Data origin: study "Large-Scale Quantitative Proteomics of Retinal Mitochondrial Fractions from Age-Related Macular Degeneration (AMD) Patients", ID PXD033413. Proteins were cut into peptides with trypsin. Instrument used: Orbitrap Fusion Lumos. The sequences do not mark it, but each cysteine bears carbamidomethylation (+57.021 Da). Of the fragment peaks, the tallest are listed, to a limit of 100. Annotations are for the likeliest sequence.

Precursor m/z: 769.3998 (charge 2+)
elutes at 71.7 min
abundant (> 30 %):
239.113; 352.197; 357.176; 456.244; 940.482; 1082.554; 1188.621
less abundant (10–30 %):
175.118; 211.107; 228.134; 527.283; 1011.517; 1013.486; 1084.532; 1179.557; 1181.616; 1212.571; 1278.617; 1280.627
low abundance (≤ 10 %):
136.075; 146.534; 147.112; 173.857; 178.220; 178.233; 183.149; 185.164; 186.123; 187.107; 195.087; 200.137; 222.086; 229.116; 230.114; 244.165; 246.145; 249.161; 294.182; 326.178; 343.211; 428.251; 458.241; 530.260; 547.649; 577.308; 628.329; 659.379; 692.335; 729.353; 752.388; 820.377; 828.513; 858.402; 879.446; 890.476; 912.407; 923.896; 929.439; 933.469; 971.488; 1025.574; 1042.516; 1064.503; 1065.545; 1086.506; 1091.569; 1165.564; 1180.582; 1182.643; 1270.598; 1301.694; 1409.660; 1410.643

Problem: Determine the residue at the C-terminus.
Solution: Arginine, i.e. R.

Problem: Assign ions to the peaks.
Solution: [(175.12, "y1"), (458.24, "y4"), (628.33, "y6"), (940.48, "y10"), (1011.52, "y11"), (1082.55, "y12"), (1181.62, "y13"), (229.12, "b2"), (357.18, "b3"), (456.24, "b4"), (527.28, "b5"), (752.39, "b8"), (1065.55, "y12-NH3"), (211.11, "b2-H2O"), (428.25, "a4"), (228.13, "internal-GLG")]

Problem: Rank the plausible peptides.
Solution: (ac)-SVQVAAPGSAGLGPER, probability 99%

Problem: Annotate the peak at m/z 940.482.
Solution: m/z: 940.482 | Ion: y10 | Description: the last 10 residues (PGSAGLGPER), charge 1+

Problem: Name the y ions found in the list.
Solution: y1, y4, y6, y10, y11, y12 and y13.

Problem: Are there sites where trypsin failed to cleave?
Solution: None.

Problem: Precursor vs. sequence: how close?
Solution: theoretical_mz=769.4021; error=-3.0 ppm.